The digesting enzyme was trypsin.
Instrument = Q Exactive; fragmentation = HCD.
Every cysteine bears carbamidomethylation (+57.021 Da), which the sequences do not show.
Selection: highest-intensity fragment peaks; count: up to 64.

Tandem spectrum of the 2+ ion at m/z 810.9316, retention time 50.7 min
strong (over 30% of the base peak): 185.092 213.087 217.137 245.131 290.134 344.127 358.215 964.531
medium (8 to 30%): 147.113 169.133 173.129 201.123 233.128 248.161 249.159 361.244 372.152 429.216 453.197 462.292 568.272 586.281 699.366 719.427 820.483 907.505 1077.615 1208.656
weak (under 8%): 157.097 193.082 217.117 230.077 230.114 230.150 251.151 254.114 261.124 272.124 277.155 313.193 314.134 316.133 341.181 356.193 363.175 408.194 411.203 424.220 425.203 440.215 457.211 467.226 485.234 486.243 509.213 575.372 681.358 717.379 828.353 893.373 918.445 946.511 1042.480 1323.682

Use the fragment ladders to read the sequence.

At charge 2+, a precursor m/z of 810.9316 gives a neutral mass of 1619.849 Da.

y ladder (C-terminus first), start = water + proton (19.018):
y1 147.113: +128.095 = K
y2 248.161: +101.048 = T
y3 361.244: +113.083 = L/I
y4 462.292: +101.048 = T
y5 575.372: +113.080 = L/I
y7 719.427: +144.055 = perhaps G + S (order unknown)
y8 820.483: +101.056 = T
y9 907.505: +87.022 = S
y10 964.531: +57.026 = G
y11 1077.615: +113.084 = L/I
y12 1208.656: +131.041 = M
y13 1323.682: +115.026 = D
Subtracting the last y ion from MH+: 297.17 = unidentified residues

Partial sequence: <297.17>DMLGST<144.055>LTLTK. L = Leu or Ile.

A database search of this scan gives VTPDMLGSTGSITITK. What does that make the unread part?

297.17 = VTP (calculated 297.169)
144.055 = GS (calculated 144.053)
Total: 1619.844 Da calculated, 1619.849 Da from the precursor.

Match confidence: secure, 99%
Peaks accounted for: 147.113 is y1; 173.129 is a2; 201.123 is b2; 230.150 is y2-H2O; 248.161 is y2; 314.134 is int. TPD; 344.127 is int. PDM; 361.244 is y3; 457.211 is int. PDML; 462.292 is y4; 575.372 is y5; 719.427 is y7; 820.483 is y8; 907.505 is y9; 964.531 is y10; 1077.615 is y11; 1208.656 is y12; 1323.682 is y13